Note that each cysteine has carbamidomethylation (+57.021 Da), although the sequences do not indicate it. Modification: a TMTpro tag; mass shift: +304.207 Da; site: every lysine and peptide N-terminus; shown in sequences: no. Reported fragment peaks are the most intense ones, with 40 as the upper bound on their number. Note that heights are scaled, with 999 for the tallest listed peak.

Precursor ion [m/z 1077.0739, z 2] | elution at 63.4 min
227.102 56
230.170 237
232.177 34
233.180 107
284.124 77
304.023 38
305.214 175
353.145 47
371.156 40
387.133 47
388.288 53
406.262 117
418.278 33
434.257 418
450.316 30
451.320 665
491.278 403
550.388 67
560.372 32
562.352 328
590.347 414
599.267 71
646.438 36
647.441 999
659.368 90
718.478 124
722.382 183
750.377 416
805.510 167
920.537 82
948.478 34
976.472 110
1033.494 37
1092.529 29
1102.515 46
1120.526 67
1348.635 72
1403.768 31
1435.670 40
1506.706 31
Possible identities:
  EGVCPEGSIDSAPVK [secure, 99%]
PTMs: only the fixed ones; Monoisotopic mass: 2152.1331 Da; Mass error: +0.1 ppm; Intensity explained: 88%; Backbone bonds with an ion: 13 of 14; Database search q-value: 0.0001; Stretches of unproven order: P5-E6
Explained peaks:
227.102 56 internal PE
230.170 237 ?
232.177 34 ?
233.180 107 ?
284.124 77 internal PEG
304.023 38 ?
305.214 175 tag ion
353.145 47 ?
371.156 40 internal PEGS
387.133 47 internal CPE
388.288 53 ?
406.262 117 a1
418.278 33 ?
434.257 418 b1
450.316 30 ?
451.320 665 y1
491.278 403 b2
550.388 67 y2
560.372 32 ?
562.352 328 a3
590.347 414 b3
599.267 71 internal PEGSID
646.438 36 ?
647.441 999 y3
659.368 90 ?
718.478 124 y4
722.382 183 a4
750.377 416 b4
805.510 167 y5
920.537 82 y6
948.478 34 a6
976.472 110 b6
1033.494 37 b7
1092.529 29 a8
1102.515 46 b8-H2O
1120.526 67 b8
1348.635 72 b10
1403.768 31 y11
1435.670 40 b11
1506.706 31 b12

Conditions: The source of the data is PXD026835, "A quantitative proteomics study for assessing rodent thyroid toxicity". This one is from Rattus norvegicus. The protein sample was treated with trypsin for digestion. MS instrument: Q Exactive HF | fragmentation: HCD.